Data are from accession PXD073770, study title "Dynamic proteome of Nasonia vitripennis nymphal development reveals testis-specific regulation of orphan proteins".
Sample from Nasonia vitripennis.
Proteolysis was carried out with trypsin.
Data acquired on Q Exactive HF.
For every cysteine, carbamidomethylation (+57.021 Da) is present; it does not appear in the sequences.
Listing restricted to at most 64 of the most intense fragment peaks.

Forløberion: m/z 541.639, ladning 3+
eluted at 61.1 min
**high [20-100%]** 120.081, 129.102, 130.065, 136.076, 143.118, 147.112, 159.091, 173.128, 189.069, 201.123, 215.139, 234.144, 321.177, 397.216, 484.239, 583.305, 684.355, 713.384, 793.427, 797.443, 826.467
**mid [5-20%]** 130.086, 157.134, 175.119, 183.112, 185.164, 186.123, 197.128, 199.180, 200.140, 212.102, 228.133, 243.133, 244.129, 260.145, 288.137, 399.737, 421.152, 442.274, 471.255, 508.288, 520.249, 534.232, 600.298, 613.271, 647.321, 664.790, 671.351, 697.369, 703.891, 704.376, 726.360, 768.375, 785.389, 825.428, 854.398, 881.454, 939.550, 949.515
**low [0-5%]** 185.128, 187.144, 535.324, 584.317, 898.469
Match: AGVDKELLITVYSSK (0.99)
Modified residues: none; Theoretical neutral mass: 1621.8927 Da; Matched intensity: 57%; Cleavages seen: 11 of 14; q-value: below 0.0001; Order taken from the database: A1-V3, D4-K5
Labelled peaks: y1 (147.112); y2 (234.144); y3 (321.177); y4 (484.239); y5 (583.305); y6 (684.355); y7 (797.443); b3 (228.133); b5 (471.255); b6 (600.298); b7 (713.384); b8 (826.467); b9 (939.550); y1-H2O (129.102); y1-NH3 (130.086); a3 (200.140); TV-CO internal (173.128); TV-H2O internal (183.112); IT-CO internal (187.144); IT-H2O internal (197.128); TV internal (201.123); IT internal (215.139); EL internal (243.133); DK internal (244.129); imm. Y (136.076)